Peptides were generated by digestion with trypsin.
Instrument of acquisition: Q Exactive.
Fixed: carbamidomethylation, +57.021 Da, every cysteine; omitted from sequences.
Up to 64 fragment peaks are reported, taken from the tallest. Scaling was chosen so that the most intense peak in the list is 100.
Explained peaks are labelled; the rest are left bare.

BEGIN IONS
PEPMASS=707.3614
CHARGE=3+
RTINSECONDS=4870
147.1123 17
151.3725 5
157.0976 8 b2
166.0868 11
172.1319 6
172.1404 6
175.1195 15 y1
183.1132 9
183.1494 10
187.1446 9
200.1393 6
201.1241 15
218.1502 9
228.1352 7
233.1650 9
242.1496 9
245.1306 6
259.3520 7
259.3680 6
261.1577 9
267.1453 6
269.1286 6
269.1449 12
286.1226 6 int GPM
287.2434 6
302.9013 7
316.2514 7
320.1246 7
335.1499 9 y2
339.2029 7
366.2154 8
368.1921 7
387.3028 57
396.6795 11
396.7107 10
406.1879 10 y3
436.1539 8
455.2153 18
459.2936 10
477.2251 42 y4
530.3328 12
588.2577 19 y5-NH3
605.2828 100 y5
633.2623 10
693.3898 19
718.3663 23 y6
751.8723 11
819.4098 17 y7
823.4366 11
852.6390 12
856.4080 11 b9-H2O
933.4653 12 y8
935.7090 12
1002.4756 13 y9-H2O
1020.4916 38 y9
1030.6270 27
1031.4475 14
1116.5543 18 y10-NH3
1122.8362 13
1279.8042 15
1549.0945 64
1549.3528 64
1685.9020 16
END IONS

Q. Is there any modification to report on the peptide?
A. No modification to report.

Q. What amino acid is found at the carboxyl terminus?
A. That is arginine (R).

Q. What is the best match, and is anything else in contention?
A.
1. GVGPMTVTMLLSNTLQAACR [99%]
Apparently also in the isolation window: DGFDLQLFNNMEYAAAVAK (3+), giving y1 = 147.1123 | y2 = 218.1502 | b3 = 320.1246 | y5 = 459.2936 | y6 = 530.3328 | y7 = 693.3898